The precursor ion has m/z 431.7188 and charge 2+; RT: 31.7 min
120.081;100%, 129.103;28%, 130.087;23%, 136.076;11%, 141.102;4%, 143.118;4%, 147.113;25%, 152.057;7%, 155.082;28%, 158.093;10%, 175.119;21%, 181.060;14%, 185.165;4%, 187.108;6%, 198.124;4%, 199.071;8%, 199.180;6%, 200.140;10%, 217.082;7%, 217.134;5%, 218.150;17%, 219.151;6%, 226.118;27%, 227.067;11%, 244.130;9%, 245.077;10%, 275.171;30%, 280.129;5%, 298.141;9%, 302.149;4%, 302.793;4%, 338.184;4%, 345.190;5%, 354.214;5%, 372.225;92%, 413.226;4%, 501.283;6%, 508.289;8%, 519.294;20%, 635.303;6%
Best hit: EDVFPGAK (prob. 99%)
Elemental formula: C39H59N9O13
Calculated mass: 861.4232 Da
Precursor error: -0.2 ppm
Bonds covered: 6 of 7
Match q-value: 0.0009
From protein: Protease IV (Signal peptide peptidase) (sppA, B4EXT2)
Order not fixed by the main ion series: E1-D2
Interpreted peaks:
y1	147.113
y2	218.150
y3	275.171
y4	372.225
y5	519.294
b2	245.077
y1-H2O	129.103
y1-NH3	130.087
y2-H2O	200.140
y4-H2O	354.214
b2-H2O	227.067
a2	217.082
int. PG	155.082
int. PGA	226.118
int. FPG	302.149
immonium F	120.081

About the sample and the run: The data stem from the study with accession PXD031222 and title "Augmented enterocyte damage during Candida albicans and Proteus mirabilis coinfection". Species listed for the study: Candida albicans and Proteus mirabilis HI4320. Experimental condition: strain: HI4320; medium: KBM cell culture medium; treatment: none (unconditioned medium); time: 5 h. Digestion enzyme: trypsin. Acquisition was done on Q Exactive HF.